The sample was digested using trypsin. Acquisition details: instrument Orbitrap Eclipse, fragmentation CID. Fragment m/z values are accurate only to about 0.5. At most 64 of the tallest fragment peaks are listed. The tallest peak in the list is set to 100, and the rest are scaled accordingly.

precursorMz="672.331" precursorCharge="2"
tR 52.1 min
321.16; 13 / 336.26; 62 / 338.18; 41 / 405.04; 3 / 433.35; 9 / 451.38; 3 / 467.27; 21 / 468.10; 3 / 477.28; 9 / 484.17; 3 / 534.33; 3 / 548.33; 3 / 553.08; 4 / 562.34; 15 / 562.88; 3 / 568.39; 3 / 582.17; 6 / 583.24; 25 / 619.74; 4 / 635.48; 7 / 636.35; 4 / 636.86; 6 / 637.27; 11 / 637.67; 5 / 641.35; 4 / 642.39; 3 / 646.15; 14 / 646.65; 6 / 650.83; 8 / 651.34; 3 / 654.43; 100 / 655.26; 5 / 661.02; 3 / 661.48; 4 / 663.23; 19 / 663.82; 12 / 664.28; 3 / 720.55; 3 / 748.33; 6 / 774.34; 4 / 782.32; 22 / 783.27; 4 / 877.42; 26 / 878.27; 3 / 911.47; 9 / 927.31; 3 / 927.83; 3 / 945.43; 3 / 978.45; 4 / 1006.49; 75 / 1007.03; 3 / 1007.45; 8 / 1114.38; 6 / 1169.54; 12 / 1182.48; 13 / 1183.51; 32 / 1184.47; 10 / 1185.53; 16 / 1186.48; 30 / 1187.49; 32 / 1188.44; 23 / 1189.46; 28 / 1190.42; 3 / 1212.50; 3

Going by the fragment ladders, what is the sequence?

The precursor is at m/z 672.331, its charge is 2+, and its neutral mass is 1342.647 Da.

Take water plus a proton (19.018) as the start and read the y series from the C-terminus:
y2 338.18: +319.16 = possibly R + Y
y3 467.27: +129.09 = E
y5 782.32: +315.05 = possibly E + W
y6 911.47: +129.15 = E
Intact peptide (MH+) less the final y ion: 432.18 = Q with the terminal +304.21

b series from the N-terminal end, starting value H+ (1.007):
b1 433.35: +432.34 = Q with the terminal +304.21
b2 562.34: +128.99 = E
b3 748.33: +185.99 = W
b4 877.42: +129.09 = E
b5 1006.49: +129.07 = E
b6 1169.54: +163.05 = Y
The last b ion falls 156.10 short of MH+ minus water, which corresponds to R

Answer: the peptide is [TMTpro]-QEWEEYR, with calculated mass 1342.648 Da.

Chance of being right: 99%
Identified fragments: y2-NH3 321.16, y2 338.18, b1 433.35, y3 467.27, y3 M+1 468.10, a2 534.33, b2 562.34, precursor-H2O(2+) 663.23, a3 720.55, b3 748.33, y5 782.32, y5 M+1 783.27, b4 877.42, b4 M+1 878.27, y6 911.47, a5 978.45, b5 1006.49, b6 1169.54